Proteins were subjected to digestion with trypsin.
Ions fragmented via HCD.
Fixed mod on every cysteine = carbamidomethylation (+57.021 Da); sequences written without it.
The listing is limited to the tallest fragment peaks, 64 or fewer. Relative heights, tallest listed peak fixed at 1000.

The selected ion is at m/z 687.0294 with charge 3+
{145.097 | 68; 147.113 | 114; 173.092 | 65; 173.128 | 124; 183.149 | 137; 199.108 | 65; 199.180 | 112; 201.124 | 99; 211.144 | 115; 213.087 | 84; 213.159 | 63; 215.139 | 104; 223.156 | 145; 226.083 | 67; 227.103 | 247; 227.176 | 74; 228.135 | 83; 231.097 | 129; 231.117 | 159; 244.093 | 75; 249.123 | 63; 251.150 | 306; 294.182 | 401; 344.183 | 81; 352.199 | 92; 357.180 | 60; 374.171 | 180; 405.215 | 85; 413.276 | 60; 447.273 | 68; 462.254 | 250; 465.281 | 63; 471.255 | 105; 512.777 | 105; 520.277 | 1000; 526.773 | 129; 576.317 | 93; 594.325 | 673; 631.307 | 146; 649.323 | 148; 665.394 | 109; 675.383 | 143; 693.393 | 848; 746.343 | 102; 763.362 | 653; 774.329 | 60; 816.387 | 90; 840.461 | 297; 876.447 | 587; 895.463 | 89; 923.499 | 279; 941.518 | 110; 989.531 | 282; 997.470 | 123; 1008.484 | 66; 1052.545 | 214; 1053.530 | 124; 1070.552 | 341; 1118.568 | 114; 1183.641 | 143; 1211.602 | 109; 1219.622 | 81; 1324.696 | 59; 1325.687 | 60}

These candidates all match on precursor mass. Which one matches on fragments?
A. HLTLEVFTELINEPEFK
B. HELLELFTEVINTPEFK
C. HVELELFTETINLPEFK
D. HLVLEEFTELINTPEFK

Option: A; peptide: HLTLEVFTELINEPEFK. Per candidate, the matched b and y ions number 19 for A, 5 for B, 3 for C and 5 for D.

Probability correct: 99%
Annotation: y1 147.113, int(EP-CO) 199.108, int(LI-CO) 199.180, int(TE-H2O) 213.087, int(LT) 215.139, a2 223.156, int(NE-H2O) 226.083, int(EP) 227.103, int(LI) 227.176, int(IN) 228.135, int(TE) 231.097, int(NE) 244.093, int(FT) 249.123, b2 251.150, y2 294.182, int(TLE) 344.183, b3 352.199, int(INE) 357.180, int(PEF) 374.171, y3-H2O 405.215, b4-H2O 447.273, b8-H2O²⁺ 462.254, b4 465.281, b8²⁺ 471.255, y4 520.277, b9-H2O²⁺ 526.773, b5-H2O 576.317, b5 594.325, y5-H2O 631.307, y5 649.323, a6 665.394, b6-H2O 675.383, b6 693.393, y6-NH3 746.343, y6 763.362, b7 840.461, y7 876.447, b8-H2O 923.499, b8 941.518, y8 989.531, b9-H2O 1052.545, b9 1070.552, y9 1118.568, b10 1183.641, y10 1219.622